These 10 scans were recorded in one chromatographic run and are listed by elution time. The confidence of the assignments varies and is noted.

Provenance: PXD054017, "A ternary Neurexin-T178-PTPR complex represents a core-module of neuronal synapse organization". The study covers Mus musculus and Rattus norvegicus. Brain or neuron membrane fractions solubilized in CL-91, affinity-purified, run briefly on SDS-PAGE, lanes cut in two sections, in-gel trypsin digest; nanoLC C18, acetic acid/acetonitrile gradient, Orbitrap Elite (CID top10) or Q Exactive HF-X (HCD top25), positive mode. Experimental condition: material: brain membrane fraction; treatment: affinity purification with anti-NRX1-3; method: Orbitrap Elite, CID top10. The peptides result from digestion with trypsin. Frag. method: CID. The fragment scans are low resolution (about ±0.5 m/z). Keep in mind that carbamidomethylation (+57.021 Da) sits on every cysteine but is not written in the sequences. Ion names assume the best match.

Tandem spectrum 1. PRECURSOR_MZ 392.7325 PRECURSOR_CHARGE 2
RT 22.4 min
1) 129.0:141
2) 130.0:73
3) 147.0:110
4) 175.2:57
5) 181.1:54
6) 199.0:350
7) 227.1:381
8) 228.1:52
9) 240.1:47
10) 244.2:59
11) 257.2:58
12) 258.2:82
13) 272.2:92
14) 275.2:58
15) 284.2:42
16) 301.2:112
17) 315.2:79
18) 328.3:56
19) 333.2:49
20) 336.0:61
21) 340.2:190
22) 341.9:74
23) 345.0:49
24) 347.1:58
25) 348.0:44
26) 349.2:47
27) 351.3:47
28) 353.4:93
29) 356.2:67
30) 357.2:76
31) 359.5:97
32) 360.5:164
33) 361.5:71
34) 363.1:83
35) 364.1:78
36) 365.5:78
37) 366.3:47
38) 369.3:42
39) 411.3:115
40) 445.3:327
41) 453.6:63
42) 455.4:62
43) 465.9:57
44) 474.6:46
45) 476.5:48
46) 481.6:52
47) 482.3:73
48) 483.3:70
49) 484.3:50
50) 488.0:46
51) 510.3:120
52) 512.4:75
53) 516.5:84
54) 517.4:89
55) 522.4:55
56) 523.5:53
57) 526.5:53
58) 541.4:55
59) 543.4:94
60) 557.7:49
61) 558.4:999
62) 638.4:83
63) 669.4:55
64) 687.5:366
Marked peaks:
m/z 147.0: y1
m/z 275.2: y2
m/z 445.3: y4
m/z 558.4: y5
m/z 687.5: y6
m/z 227.1: b2
m/z 340.2: b3
m/z 411.3: b4
m/z 510.3: b5
m/z 638.4: b6
m/z 257.2: y2-H2O
m/z 258.2: y2-NH3
m/z 356.2: y3-H2O
m/z 357.2: y3-NH3
m/z 541.4: y5-NH3
m/z 669.4: y6-H2O
m/z 199.0: a2
Likeliest peptide: PELAVQK (confidence 90%)
Bonds covered: 6 of 6 | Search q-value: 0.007 | Neutral mass: 783.450 Da

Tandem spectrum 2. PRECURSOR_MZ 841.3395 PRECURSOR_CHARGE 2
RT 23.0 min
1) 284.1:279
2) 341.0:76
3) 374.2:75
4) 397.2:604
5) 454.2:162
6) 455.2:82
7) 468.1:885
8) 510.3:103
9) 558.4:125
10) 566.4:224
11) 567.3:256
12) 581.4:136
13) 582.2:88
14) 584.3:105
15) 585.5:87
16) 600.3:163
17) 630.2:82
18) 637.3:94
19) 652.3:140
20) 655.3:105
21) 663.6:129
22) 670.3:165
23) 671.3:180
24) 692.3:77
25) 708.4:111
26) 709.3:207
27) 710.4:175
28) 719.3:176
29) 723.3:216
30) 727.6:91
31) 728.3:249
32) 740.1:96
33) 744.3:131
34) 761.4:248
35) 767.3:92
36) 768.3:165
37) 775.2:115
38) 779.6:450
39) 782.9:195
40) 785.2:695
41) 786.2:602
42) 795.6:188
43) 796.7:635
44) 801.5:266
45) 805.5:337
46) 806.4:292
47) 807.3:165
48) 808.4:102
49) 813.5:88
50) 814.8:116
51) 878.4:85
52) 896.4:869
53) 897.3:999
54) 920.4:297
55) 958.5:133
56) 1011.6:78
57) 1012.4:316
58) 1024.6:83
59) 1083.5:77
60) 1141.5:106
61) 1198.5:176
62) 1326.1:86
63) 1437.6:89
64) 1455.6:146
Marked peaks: none
Likeliest peptide: unknown
Neutral mass: 1680.664 Da

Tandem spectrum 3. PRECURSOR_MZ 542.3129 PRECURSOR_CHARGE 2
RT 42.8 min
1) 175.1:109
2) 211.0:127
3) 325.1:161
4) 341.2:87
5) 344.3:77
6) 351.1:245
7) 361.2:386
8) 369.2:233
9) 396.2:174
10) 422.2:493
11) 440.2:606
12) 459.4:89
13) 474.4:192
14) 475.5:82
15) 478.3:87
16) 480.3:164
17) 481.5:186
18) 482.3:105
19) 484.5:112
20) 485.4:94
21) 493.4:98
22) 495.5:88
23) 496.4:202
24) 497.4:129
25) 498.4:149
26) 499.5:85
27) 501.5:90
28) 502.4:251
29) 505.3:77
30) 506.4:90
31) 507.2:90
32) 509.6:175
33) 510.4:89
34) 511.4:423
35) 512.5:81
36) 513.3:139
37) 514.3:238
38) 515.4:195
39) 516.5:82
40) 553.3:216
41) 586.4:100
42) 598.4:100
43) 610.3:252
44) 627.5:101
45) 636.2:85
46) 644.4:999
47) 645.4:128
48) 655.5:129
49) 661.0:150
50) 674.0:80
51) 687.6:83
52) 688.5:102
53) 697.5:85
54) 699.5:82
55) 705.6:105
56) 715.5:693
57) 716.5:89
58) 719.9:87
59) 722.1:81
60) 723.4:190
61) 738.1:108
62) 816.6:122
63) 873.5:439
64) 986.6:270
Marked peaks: none
Likeliest peptide: none found
Neutral mass: 1082.611 Da

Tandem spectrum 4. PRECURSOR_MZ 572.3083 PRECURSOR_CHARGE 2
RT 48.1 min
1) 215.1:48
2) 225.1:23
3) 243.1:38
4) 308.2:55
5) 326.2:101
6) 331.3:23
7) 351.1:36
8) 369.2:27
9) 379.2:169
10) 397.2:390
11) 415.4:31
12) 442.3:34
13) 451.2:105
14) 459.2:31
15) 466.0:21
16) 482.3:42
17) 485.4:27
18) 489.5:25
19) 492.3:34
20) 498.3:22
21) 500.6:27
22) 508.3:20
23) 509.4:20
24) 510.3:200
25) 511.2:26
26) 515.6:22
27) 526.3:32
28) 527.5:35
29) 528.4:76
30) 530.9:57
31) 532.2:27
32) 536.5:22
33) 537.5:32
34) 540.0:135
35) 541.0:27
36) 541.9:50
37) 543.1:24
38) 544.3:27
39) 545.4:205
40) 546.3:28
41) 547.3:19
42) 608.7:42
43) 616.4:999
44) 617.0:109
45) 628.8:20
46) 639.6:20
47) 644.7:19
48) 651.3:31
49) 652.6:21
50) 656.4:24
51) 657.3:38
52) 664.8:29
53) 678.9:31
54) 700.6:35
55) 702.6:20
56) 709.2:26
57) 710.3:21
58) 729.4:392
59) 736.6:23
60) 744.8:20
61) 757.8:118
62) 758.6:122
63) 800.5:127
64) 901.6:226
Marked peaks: none
Likeliest peptide: unidentified
Neutral mass: 1142.602 Da

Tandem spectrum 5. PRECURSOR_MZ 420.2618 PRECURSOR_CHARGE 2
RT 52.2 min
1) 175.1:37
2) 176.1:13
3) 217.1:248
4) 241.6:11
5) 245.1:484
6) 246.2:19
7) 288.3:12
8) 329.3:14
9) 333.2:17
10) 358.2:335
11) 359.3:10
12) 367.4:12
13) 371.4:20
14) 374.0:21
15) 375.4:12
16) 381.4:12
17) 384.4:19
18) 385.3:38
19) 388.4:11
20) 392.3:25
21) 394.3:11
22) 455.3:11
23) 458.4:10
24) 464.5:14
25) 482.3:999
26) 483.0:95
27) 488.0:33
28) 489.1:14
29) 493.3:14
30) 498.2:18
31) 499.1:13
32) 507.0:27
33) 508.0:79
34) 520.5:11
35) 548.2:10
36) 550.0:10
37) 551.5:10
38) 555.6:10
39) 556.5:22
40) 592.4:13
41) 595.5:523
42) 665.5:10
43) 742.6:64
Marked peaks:
m/z 175.1: y1
m/z 385.3: y3
m/z 482.3: y4
m/z 595.5: y5
m/z 742.6: y6
m/z 245.1: b2
m/z 358.2: b3
m/z 217.1: a2
m/z 359.3: b3 M+1
Likeliest peptide: PFLPPLR (confidence 90%)
Bonds covered: 5 of 6 | Neutral mass: 838.509 Da

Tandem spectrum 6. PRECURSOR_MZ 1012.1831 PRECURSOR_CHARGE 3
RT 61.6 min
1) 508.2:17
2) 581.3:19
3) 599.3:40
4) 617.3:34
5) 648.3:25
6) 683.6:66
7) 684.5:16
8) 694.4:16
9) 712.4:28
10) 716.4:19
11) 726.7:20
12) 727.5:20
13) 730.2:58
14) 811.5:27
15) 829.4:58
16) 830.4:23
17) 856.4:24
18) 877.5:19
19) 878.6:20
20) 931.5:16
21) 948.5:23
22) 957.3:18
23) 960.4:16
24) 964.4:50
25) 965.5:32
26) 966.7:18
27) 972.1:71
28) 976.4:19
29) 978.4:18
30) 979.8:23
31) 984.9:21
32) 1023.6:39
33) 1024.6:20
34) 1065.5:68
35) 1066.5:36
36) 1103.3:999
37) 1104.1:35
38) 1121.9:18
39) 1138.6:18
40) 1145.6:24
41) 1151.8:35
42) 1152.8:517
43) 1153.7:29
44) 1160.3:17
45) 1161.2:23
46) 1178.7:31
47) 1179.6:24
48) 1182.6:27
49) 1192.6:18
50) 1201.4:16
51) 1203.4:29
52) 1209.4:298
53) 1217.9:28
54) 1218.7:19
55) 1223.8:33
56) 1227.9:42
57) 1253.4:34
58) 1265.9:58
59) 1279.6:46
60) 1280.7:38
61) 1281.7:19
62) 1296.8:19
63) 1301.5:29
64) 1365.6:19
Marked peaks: none
Likeliest peptide: no confident match
Neutral mass: 3033.527 Da

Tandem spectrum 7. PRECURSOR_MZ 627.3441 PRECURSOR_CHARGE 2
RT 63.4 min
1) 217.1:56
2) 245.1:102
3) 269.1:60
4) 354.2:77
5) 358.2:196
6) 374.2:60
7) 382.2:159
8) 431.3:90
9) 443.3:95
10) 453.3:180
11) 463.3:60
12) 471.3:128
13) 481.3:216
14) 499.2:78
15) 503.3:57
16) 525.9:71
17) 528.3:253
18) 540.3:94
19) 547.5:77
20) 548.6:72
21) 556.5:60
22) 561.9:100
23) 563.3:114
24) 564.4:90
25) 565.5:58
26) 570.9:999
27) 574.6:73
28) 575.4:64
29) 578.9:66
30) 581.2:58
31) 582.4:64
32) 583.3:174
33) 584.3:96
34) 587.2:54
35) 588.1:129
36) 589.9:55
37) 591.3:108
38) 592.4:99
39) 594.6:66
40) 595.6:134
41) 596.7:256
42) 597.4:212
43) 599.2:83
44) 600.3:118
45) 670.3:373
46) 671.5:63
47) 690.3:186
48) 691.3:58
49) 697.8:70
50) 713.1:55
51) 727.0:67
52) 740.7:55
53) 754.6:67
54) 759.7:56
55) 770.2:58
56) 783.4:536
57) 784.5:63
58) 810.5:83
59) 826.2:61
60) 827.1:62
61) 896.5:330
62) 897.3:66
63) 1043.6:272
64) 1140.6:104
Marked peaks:
m/z 358.2: y3
m/z 471.3: y4
m/z 1043.6: y9
m/z 1140.6: y10
m/z 570.9: y10^2
m/z 783.4: b7
m/z 896.5: b8
m/z 453.3: y4-H2O
m/z 784.5: b7 M+1
m/z 897.3: b8 M+1
Likeliest peptide: LPGQACRIPNK (confidence 50%)
Neutral mass: 1252.674 Da

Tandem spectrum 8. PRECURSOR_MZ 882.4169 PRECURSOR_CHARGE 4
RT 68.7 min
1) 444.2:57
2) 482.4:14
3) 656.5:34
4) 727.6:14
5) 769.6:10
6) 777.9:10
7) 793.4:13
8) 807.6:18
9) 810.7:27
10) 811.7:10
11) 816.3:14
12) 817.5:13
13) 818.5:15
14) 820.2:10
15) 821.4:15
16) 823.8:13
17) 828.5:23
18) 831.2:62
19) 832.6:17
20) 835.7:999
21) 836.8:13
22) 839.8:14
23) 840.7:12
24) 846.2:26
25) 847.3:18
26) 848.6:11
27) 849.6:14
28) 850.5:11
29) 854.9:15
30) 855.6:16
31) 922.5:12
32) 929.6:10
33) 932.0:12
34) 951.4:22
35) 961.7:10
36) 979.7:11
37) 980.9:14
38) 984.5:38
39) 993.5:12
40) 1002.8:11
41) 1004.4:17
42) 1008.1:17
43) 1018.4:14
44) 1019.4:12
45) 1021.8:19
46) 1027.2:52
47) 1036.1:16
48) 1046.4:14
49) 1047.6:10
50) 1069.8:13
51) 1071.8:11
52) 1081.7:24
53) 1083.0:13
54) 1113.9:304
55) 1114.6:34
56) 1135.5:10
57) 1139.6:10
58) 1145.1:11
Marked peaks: none
Likeliest peptide: not identified
Neutral mass: 3525.638 Da

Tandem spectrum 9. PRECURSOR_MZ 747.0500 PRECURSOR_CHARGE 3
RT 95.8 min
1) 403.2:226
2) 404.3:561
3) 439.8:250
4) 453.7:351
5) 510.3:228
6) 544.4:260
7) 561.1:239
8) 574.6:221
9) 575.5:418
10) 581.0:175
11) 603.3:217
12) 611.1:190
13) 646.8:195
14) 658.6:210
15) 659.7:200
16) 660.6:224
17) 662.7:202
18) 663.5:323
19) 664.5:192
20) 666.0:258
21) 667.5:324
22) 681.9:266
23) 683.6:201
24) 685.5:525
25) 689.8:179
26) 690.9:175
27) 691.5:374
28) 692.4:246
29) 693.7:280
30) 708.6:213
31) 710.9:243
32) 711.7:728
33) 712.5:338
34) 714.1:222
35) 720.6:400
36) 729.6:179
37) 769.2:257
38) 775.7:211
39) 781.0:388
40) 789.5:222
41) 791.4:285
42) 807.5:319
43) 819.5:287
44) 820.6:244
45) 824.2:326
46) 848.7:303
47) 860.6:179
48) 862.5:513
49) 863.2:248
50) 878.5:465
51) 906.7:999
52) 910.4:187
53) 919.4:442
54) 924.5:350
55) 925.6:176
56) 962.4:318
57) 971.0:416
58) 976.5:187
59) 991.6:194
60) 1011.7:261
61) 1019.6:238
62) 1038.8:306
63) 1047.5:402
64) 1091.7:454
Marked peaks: none
Likeliest peptide: not identified
Neutral mass: 2238.128 Da

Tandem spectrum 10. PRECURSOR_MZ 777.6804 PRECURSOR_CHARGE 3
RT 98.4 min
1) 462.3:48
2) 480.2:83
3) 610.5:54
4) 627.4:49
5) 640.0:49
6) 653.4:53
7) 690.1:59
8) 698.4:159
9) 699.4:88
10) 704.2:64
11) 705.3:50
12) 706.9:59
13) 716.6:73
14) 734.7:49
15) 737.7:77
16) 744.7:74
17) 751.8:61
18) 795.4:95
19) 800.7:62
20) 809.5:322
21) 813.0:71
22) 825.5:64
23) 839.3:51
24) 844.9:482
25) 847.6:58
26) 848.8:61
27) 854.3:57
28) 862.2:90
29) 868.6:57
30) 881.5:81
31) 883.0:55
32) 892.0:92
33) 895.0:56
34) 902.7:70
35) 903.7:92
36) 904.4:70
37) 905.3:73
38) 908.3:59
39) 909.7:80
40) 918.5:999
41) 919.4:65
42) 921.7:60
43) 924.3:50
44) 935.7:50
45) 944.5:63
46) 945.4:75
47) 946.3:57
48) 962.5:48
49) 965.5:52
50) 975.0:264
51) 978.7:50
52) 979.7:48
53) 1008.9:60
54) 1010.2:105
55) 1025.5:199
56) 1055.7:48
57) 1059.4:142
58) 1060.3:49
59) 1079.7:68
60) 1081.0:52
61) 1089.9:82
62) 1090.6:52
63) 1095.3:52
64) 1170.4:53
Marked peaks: none
Likeliest peptide: none found
Neutral mass: 2330.019 Da